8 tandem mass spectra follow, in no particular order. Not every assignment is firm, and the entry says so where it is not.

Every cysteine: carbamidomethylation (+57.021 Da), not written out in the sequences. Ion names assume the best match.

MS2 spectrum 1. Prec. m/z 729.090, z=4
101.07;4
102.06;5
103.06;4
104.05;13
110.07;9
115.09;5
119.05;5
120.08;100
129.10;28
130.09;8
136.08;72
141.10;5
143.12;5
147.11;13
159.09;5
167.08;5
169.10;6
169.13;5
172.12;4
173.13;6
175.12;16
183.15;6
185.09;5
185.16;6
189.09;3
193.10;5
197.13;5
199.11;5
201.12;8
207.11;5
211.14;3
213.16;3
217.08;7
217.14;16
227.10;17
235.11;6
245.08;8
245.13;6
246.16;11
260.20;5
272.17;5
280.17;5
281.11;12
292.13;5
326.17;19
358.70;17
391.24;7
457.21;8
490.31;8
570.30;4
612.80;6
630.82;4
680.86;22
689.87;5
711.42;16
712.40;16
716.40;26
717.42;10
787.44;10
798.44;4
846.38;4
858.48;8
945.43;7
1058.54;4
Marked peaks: 147.11 y1; 260.20 y2; 391.24 y3; 490.31 y4; 716.40 y6; 358.70 y6(2+); 787.44 y7; 858.48 y8; 245.13 b2; 846.38 b7; 945.43 b8; 1058.54 b9; 630.82 b11(2+); 129.10 y1-H2O; 130.09 y1-NH3; 217.14 a2; 141.10 internal AP-CO; 169.10 internal AP; 185.16 internal VL-CO; 199.11 internal PE-CO; 207.11 internal YA-CO; 213.16 internal VL; 217.08 internal DE-CO; 227.10 internal PE; 235.11 internal YA; 245.08 internal DE; 292.13 internal GYA; 326.17 internal PEV; 457.21 internal PEVM; 570.30 internal PEVML; 102.06 immonium E; 104.05 immonium M; 120.08 immonium F; 136.08 immonium Y
Peptide: MLDNKDEVLTTMAGS[Phospho]FGYAAPEVMLK at M+2 (40%); or MLDNKDEVLTTMAGSFGY[Phospho]AAPEVMLK at M+2 (35%); or MLDNKDEVLTT[Phospho]MAGSFGYAAPEVMLK at M+2 (10%); or MLDNKDEVLT[Phospho]TMAGSFGYAAPEVMLK at M+2 (10%)
Precursor neutral mass: 2912.331 Da (M+2 peak)

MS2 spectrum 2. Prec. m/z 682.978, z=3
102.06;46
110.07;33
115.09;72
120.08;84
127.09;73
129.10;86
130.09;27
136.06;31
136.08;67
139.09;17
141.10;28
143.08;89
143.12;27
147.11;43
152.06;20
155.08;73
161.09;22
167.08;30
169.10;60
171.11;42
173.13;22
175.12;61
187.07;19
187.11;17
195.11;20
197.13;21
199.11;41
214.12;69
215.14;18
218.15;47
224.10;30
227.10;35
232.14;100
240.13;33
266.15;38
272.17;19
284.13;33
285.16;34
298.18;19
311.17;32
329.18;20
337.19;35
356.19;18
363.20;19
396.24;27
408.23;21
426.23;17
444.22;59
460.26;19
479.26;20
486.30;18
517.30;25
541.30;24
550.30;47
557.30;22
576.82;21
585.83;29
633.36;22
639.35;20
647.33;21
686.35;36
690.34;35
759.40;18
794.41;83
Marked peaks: 147.11 y1; 218.15 y2; 517.30 y5; 794.41 y8; 155.08 b2; 284.13 b3; 129.10 y1-H2O; 130.09 y1-NH3; 329.18 y3-H2O; 127.09 a2; 285.16 internal GLGG; 102.06 immonium E; 136.08 immonium Y
Peptide: GPEGLSYNS[Phospho]PGLGGYGLEAK at M+1 (60%); or GPEGLS[Phospho]YNSPGLGGYGLEAK at M+1 (10%); or GPEGLSY[Phospho]NSPGLGGYGLEAK at M+1 (10%)
Precursor neutral mass: 2045.912 Da (M+1 peak)

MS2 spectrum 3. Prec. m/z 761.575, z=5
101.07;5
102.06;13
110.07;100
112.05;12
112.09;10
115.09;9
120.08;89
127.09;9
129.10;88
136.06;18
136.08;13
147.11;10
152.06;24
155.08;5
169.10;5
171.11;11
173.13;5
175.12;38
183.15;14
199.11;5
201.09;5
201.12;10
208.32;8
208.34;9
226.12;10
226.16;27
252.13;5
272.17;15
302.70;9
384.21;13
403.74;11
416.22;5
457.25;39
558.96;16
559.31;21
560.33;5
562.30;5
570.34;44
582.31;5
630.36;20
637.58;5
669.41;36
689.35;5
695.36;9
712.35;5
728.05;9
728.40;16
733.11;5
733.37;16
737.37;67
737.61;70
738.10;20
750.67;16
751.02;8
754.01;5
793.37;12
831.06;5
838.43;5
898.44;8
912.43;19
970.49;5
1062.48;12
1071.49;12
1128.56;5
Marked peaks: 175.12 y1; 272.17 y2; 559.31 y5; 630.36 y6; 384.21 y7(2+); 751.02 y22(3+); 416.22 b4; 970.49 b10; 1128.56 b12; 912.43 y17-H2O(2+); 226.12 internal APG; 252.13 internal PGP; 102.06 immonium E; 110.07 immonium H; 112.09 immonium R-NH3
Peptide: KAESPLSDAAASPKPTAPGPSSPGPKENS[Phospho]PTHALSSPR at M+2 (25%); or KAESPLSDAAASPKPTAPGPSS[Phospho]PGPKENSPTHALSSPR at M+2 (15%)
Precursor neutral mass: 3802.839 Da (M+2 peak)

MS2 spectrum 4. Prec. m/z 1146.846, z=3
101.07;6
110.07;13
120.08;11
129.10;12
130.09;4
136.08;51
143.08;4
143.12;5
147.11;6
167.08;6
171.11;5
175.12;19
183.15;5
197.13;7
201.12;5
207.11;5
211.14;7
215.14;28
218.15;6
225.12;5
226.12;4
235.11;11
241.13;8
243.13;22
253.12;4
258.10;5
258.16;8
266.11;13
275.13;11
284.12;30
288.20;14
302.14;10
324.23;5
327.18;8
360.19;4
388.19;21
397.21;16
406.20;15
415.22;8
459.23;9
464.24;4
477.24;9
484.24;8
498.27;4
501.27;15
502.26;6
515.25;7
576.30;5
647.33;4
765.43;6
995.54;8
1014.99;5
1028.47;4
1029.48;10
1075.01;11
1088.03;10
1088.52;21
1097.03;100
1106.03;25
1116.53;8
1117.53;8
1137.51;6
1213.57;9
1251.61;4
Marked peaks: 147.11 y1; 218.15 y2; 501.27 y5; 1137.51 y20(2+); 243.13 b2; 406.20 b3; 477.24 b4; 576.30 b5; 129.10 y1-H2O; 130.09 y1-NH3; 201.12 y2-NH3; 484.24 y5-NH3; 995.54 y10-H3PO4; 498.27 y10-H3PO4(2+); 1014.99 y19-H3PO4(2+); 1088.52 y20-H3PO4(2+); 225.12 b2-H2O; 388.19 b3-H2O; 459.23 b4-H2O; 215.14 a2; 266.11 internal PGE-H2O; 284.12 internal PGE; 110.07 immonium H; 120.08 immonium F; 136.08 immonium Y
Peptide: ELYAVATDEDGFPNHDLNDLDTRPAS[Phospho]PGEAK at M+1 (70%); or ELYAVATDEDGFPNHDLNDLDT[Phospho]RPASPGEAK at M+1 (15%)
Precursor neutral mass: 3437.516 Da (M+1 peak)

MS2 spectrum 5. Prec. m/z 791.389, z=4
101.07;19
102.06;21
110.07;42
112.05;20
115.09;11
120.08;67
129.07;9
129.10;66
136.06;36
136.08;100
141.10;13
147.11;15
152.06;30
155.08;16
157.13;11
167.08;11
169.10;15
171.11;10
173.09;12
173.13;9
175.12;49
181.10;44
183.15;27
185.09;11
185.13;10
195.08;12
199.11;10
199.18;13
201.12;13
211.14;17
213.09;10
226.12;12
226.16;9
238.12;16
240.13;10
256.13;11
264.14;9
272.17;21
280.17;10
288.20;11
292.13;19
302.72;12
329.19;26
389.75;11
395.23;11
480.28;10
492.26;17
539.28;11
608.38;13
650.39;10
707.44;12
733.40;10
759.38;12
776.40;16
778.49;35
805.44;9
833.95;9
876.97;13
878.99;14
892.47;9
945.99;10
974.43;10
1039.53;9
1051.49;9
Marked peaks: no assignments
Peptide: unknown
Precursor neutral mass: 3161.527 Da

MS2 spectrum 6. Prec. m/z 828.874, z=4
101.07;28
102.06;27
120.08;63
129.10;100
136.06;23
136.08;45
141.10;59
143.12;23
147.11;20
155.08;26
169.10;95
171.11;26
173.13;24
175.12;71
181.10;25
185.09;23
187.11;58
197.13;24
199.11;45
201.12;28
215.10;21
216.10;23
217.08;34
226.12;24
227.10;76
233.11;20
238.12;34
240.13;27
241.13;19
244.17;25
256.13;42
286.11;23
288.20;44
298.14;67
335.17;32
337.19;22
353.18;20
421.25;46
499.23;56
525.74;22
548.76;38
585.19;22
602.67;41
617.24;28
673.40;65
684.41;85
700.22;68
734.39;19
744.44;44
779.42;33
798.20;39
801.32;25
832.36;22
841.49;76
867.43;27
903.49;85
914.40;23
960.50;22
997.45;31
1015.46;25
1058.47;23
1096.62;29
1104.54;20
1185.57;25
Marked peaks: 175.12 y1; 288.20 y2; 673.40 y7; 744.44 y8; 841.49 y9; 421.25 y9(2+); 1096.62 y12; 171.11 b2; 143.12 a2; 101.07 immonium Q; 102.06 immonium E; 136.08 immonium Y
Peptide: GLELHAT[Phospho]GGSAS[Phospho]QEQYEPEAPASPAGGISALR at M+1 (15%); or GLELHAT[Phospho]GGS[Phospho]ASQEQYEPEAPASPAGGISALR at M+1 (10%); or GLELHATGGS[Phospho]AS[Phospho]QEQYEPEAPASPAGGISALR at M+1 (10%); or GLELHAT[Phospho]GGSASQEQY[Phospho]EPEAPASPAGGISALR at M+1 (5%)
Precursor neutral mass: 3311.467 Da (M+1 peak)

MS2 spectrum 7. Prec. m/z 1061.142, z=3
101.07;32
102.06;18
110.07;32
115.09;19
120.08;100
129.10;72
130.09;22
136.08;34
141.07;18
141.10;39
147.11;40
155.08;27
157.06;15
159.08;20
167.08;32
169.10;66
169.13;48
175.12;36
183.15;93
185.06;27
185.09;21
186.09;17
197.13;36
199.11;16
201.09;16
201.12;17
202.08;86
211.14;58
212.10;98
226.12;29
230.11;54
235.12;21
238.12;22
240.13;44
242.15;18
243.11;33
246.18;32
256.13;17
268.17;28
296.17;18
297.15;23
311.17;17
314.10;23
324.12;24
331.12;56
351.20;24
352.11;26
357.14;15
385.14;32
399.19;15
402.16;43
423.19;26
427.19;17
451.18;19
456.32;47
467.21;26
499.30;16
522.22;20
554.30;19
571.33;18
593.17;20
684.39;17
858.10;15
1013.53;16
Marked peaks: 147.11 y1; 246.18 y2; 202.08 b2; 331.12 b3; 402.16 b4; 129.10 y1-H2O; 130.09 y1-NH3; 185.06 b2-NH3; 314.10 b3-NH3; 385.14 b4-NH3; 102.06 immonium E; 136.08 immonium Y
Peptide: SNEAIDYEDMLERENSSIKDS[Phospho]IEGEVK at M+1 (30%); or SNEAIDYEDMLERENSS[Phospho]IKDSIEGEVK at M+1 (10%); or SNEAIDYEDMLERENS[Phospho]SIKDSIEGEVK at M+1 (10%); or SNEAIDY[Phospho]EDMLERENSSIKDSIEGEVK at M+1 (5%)
Precursor neutral mass: 3180.404 Da (M+1 peak)

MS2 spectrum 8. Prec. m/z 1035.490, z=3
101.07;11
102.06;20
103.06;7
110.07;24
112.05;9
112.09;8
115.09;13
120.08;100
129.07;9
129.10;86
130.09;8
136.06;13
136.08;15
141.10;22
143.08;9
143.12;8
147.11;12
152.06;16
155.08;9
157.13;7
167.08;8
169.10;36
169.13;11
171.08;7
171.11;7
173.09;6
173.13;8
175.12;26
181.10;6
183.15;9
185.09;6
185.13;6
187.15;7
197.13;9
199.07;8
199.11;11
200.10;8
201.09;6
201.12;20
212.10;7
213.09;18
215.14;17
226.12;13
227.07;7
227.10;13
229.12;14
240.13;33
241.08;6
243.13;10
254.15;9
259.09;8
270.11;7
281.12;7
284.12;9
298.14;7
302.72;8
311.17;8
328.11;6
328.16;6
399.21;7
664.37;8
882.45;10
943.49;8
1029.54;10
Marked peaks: 175.12 y1; 101.07 a1; 102.06 immonium E; 112.09 immonium R-NH3; 120.08 immonium F; 136.08 immonium Y
Peptide: QQSPGPQFAAPGYGNPEQPGPQYSAYNPR at M+1 (30%); or QQ[Deamidated]SPGPQFAAPGYGNPEQPGPQYSAYNPR (15%)
Precursor neutral mass: 3103.448 Da (M+1 peak)

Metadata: Species: Neurospora crassa. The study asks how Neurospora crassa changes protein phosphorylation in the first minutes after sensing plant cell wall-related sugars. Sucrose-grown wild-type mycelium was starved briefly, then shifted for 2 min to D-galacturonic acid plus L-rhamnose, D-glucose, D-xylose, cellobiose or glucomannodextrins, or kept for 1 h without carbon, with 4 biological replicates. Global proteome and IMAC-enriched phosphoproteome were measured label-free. Enzymatic digestion was performed using trypsin. The instrument used was Q Exactive.